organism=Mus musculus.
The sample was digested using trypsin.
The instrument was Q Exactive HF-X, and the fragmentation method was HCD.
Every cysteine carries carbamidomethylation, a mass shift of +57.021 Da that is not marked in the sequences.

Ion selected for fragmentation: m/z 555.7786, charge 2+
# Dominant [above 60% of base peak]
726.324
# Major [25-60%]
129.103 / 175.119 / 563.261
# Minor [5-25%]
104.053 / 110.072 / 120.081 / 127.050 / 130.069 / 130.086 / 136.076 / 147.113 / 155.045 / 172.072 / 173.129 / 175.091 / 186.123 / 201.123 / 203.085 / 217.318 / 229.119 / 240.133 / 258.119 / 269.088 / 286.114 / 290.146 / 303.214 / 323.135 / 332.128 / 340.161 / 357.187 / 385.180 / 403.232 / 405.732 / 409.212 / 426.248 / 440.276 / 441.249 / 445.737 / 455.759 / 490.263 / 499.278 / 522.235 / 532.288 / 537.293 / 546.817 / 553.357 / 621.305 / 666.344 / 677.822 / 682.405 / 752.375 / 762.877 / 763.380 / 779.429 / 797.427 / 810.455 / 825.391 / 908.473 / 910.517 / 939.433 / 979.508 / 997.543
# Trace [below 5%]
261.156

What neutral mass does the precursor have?
Take the m/z, subtract 1.00728, multiply what remains by 2, and you get 1109.543 Da.

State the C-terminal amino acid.
Lysine [K].

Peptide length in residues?
It has 9 residues.

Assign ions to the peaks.
147.113 → y_1
409.212 → y_3
666.344 → y_5
779.429 → y_6
908.473 → y_7
979.508 → y_8
490.263 → y_8^2
203.085 → b_2
332.128 → b_3
129.103 → y_1-18
130.086 → y_1-17
445.737 → y_7-18^2
175.091 → a_2
104.053 → imm. M
120.081 → imm. F

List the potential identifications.
MAEIEKFDK (0.99)

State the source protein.
Thymosin beta-4 (Tmsb4x, P20065), residues 13 to 21.

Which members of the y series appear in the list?
y1, y3, y5, y6, y7 and y8.